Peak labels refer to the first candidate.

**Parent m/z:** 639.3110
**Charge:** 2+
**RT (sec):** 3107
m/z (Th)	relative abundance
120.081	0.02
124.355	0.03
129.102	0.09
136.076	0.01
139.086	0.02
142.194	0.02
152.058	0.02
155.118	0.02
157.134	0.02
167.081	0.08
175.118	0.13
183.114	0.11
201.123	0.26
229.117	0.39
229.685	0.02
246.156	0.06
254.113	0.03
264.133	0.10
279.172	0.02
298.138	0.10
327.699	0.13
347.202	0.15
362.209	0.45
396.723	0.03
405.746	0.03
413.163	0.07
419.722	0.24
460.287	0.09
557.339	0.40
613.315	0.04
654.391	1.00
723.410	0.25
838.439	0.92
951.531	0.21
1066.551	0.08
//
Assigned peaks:
- y1, 175.118
- a2, 201.123
- b2, 229.117
- y2, 246.156
- y5++, 279.172
- y6++, 327.699
- y3, 347.202
- y7-H3PO4++, 362.209
- y8-H3PO4++, 419.722
- y4, 460.287
- y5, 557.339
- y6, 654.391
- y7-H3PO4, 723.410
- y8-H3PO4, 838.439
- y9-H3PO4, 951.531
- y10-H3PO4, 1066.551
Best candidate: LDIDS(ph)PPITAR 99%
Modified residues: phosphorylation on S5
Molecular formula: C52H89N14O21P
Error: +0.8 ppm
Cleavages seen: 7 of 10
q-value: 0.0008
Taxon: Homo sapiens
Residues whose order the peaks leave open: L1-D2, I3-S5

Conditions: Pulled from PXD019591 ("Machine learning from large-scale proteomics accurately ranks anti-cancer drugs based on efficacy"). The sample derives from Homo sapiens. The sample: material: cancer cell line. The digesting enzyme was trypsin. Instrument | Q Exactive Plus.